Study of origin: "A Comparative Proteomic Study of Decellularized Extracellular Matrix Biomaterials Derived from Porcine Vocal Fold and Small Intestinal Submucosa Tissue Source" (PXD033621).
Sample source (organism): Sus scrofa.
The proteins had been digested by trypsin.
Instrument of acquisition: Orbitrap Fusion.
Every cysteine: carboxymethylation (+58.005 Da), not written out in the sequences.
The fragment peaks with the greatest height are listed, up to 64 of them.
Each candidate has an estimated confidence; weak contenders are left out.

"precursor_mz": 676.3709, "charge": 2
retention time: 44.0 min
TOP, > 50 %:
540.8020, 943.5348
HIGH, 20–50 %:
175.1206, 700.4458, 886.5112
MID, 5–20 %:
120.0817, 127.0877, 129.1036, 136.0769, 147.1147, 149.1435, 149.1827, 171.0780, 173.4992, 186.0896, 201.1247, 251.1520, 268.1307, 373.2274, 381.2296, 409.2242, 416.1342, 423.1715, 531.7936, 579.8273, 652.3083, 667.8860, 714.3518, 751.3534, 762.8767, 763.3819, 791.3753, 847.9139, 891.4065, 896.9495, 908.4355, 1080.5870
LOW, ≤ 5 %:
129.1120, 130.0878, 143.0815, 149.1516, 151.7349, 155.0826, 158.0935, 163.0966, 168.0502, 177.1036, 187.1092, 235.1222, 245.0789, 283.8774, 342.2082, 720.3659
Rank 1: ASLHGGEPTTILR (90%)
PTMs: none; Share of listed intensity explained: 53%; Cleavages seen: 5 of 12; Precursor neutral mass: 1350.727 Da; Order not shown by the fragments: A1-L3, G6-E7, P8-L12
Ions assigned: 158.0935 y1-NH3, 175.1206 y1, 201.1247 SL internal, 251.1520 LH internal, 342.2082 y6-NH3++, 381.2296 a4, 409.2242 b4, 531.7936 y10-H2O++, 540.8020 y10++, 652.3083 b7, 700.4458 y6, 886.5112 y8, 943.5348 y9, 1080.5870 y10